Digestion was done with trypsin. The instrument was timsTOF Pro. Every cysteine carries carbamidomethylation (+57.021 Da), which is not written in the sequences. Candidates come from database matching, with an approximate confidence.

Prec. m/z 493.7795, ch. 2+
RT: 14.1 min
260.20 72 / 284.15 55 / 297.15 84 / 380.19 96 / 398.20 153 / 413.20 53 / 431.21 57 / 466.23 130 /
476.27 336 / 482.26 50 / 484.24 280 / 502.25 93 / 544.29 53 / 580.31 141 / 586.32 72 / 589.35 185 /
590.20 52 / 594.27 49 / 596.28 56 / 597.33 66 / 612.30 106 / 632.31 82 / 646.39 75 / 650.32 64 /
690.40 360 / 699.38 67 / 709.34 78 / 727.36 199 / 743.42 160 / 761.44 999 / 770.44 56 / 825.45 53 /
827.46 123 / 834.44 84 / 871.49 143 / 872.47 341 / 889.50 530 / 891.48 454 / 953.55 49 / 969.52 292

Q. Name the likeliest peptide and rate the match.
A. PQATISEIK, probability 0.99

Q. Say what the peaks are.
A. 260.20 = y2+; 297.15 = b3+; 380.19 = b4-H2O+; 398.20 = b4+; 431.21 = int TISE; 476.27 = y4+; 580.31 = b6-H2O+; 589.35 = y5+; 690.40 = y6+; 727.36 = b7+; 761.44 = y7+; 871.49 = y8-H2O+; 872.47 = y8-NH3+; 889.50 = y8+

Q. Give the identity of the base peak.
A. It is y7+ at m/z 761.44: the last 7 residues (ATISEIK), charge 1+.